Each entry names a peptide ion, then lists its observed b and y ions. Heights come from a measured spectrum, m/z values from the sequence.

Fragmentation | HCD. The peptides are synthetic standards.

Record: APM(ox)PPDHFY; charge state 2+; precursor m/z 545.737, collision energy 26
169.097	9	b2
182.081	4	y1
316.133	8	b3
329.150	12	y2
339.648	1	y5(2+)
381.666	14	b7(2+)
388.174	3	y6(2+)
413.185	1	b4
455.200	17	b8(2+)
461.692	21	y7(2+)
466.208	3	y3
510.218	69	y8(2+)
581.235	1	y4
625.265	3	b6
678.288	9	y5
762.324	14	b7
775.341	100	y6
922.376	20	y7
1019.429	2	y8

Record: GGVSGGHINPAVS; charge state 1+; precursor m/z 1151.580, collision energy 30
301.151	1	b4
358.172	1	b5
373.208	4	y4
415.194	1	b6
487.251	3	y5
552.253	71	b7
665.337	83	b8
737.394	5	y7
779.379	100	b9
794.416	2	y8
851.437	3	y9
876.432	7	b10
938.469	4	y10
947.469	24	b11
1037.537	1	y11
1046.538	40	b12

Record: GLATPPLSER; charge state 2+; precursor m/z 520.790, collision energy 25
171.113	15	b2
175.119	1	y1
242.150	18	b3
301.169	1	y5(2+)
304.162	1	y2
343.198	25	b4
349.695	59	y6(2+)
400.219	10	y7(2+)
435.738	1	y8(2+)
440.250	1	b5
504.278	1	y4
601.330	11	y5
650.387	1	b7
698.383	100	y6
799.431	16	y7
870.468	15	y8

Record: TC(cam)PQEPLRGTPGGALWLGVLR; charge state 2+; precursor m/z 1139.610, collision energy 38
175.119	100	y1
262.086	65	b2
288.203	10	y2
444.293	21	y4
557.377	16	y5
711.843	10	b14(2+)
726.925	9	y14(2+)
743.456	12	y6
831.994	76	y16(2+)
982.477	9	b8
1009.071	30	y19(2+)
1041.620	9	y10
1089.086	8	y20(2+)
1138.673	76	y11
1296.742	66	y13
1422.679	14	b14
1535.763	19	b15

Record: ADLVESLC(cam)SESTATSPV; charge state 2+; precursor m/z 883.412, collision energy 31
118.086	1	y1
187.071	1	b2
215.139	100	y2
300.155	15	b3
302.171	13	y3
399.224	5	b4
403.219	1	y4
474.256	1	y5
528.266	3	b5
615.298	3	b6
728.383	2	b7
888.413	2	b8
1104.488	1	b10
1191.520	1	b11
1238.557	1	y12

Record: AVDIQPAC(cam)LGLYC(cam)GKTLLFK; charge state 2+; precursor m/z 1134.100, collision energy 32
147.113	5	y1
171.113	12	b2
286.140	100	b3
294.181	14	y2
399.224	26	b4
407.265	8	y3
520.349	5	y4
527.282	8	b5
621.397	6	y5
706.902	2	y12(2+)
749.492	3	y6
786.917	4	y13(2+)
806.513	8	y7
855.403	3	b8
870.962	28	y15(2+)
966.544	9	y8
991.534	2	y17(2+)
1025.508	2	b10
1129.607	13	y9
1242.692	3	y10
1299.713	18	y11
1412.797	8	y12
1572.828	6	y13
1643.865	4	y14
1740.918	44	y15

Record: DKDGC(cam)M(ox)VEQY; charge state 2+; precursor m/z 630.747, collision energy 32
182.081	100	y1
244.129	17	b2
288.608	5	b5(2+)
310.140	26	y2
359.156	12	b3
362.125	24	b6(2+)
411.660	5	b7(2+)
416.178	5	b4
476.181	6	b8(2+)
576.208	25	b5
723.244	54	b6
822.312	70	b7
951.355	68	b8
1079.413	25	b9

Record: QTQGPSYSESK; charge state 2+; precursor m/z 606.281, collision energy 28
147.113	29	y1
230.114	34	b2
234.145	33	y2
399.187	16	y7(2+)
450.219	54	y4
542.251	18	y10(2+)
797.368	36	y7
854.389	100	y8
982.448	30	y9

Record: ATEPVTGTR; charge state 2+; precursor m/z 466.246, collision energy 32
173.092	13	b2
175.119	7	y1
315.682	40	y6(2+)
333.188	13	y3
434.236	41	y4
533.304	14	y5
630.357	100	y6
759.400	19	y7

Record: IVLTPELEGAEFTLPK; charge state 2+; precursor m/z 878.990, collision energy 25
147.113	3	y1
213.160	39	b2
244.166	19	y2
326.244	24	b3
357.250	3	y3
427.292	41	b4
605.366	2	y5
665.848	66	y12(2+)
716.372	26	y13(2+)
772.914	5	y14(2+)
862.467	13	y8
895.513	3	b8
991.509	9	y9
1104.594	7	y10
1233.636	3	y11
1330.689	100	y12
1431.737	15	y13
1544.821	9	y14

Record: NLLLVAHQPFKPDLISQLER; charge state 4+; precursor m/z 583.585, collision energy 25
175.119	1	y1
228.134	14	b2
316.672	2	y5(2+)
341.218	9	b3
417.246	1	y3
454.302	2	b4
535.796	6	y9(2+)
545.304	1	y4
569.977	1	y14(3+)
593.656	7	y15(3+)
626.679	14	y16(3+)
632.336	10	y5
664.374	50	y17(3+)
702.069	100	y18(3+)
721.904	12	y12(2+)
739.763	7	y19(3+)
745.420	3	y6
785.933	3	y13(2+)
793.956	3	b14(2+)
854.462	1	y14(2+)
889.981	3	y15(2+)
939.515	5	y16(2+)
1070.584	3	y9

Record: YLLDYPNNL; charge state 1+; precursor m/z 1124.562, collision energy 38
246.145	16	y2
277.155	100	b2
360.188	16	y3
390.239	9	b3
457.241	56	y4
505.266	21	b4
620.304	7	y5